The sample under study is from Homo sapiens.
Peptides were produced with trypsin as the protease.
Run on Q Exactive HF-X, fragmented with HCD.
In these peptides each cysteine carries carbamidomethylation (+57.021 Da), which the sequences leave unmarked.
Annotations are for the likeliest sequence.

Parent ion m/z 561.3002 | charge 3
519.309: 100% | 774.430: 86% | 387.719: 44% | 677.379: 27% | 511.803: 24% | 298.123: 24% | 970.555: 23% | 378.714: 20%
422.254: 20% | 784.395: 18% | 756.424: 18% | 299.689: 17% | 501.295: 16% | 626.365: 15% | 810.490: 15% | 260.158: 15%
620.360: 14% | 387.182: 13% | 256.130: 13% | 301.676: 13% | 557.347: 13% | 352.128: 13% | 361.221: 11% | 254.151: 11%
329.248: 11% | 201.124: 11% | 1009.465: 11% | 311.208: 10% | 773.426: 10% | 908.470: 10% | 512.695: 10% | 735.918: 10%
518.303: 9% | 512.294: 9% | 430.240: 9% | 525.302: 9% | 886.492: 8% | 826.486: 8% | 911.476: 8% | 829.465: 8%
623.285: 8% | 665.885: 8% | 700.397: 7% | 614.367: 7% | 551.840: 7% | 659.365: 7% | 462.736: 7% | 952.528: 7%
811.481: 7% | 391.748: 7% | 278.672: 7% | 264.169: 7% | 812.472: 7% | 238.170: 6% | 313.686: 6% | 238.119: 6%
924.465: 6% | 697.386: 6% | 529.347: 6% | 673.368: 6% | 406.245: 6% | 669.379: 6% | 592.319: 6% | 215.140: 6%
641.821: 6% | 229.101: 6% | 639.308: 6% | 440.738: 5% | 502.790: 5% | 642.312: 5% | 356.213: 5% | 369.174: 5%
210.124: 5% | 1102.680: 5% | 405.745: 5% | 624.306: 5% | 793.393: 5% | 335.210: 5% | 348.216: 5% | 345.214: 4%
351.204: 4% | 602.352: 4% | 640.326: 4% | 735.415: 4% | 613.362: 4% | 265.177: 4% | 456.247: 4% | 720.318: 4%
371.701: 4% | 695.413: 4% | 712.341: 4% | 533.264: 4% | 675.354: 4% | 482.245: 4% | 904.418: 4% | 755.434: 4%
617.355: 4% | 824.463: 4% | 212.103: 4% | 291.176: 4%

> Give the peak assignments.
m/z 238.170: y2+ +SK(+4)
m/z 422.254: y4+ +PS
m/z 519.309: y5+ +P
m/z 260.158: y5++
m/z 620.360: y6+ +T
m/z 677.379: y7+ +G
m/z 774.430: y8+ +P
m/z 387.719: y8++
m/z 970.555: y10+ +PV
m/z 1102.680: y11+ +K(+4)
m/z 551.840: y11++
m/z 617.355: y12++ +M
m/z 665.885: y13++ +P
m/z 352.128: b3+ +LAS(ph)
m/z 712.341: b6+ +PMK(+4)
m/z 908.470: b8+ +PV
m/z 501.295: y5-H2O+
m/z 602.352: y6-H2O+
m/z 301.676: y6-H2O++
m/z 659.365: y7-H2O+
m/z 756.424: y8-H2O+
m/z 378.714: y8-H2O++
m/z 700.397: y14-H3PO4++
m/z 735.918: y15-H3PO4++
m/z 254.151: b3-H3PO4+
m/z 351.204: b4-H3PO4+
m/z 482.245: b5-H3PO4+
m/z 614.367: b6-H3PO4+
m/z 356.213: b7-H3PO4++
m/z 810.490: b8-H3PO4+
m/z 405.745: b8-H3PO4++
m/z 229.101: int. PM
m/z 238.119: int. PGT-H2O
m/z 256.130: int. PGT
m/z 264.169: int. MK(+4)
m/z 329.248: int. K(+4)PV
m/z 361.221: int. PMK(+4)
m/z 557.347: int. PMK(+4)PV

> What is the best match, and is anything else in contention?
1. LAS(ph)PMK(+4)PVPGTPPSSK(+4) - 99%

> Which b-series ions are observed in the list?
b3, b6 and b8.

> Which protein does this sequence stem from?
Mediator of RNA polymerase II transcription subunit 1 (MED1, Q15648), residues 1205 to 1220.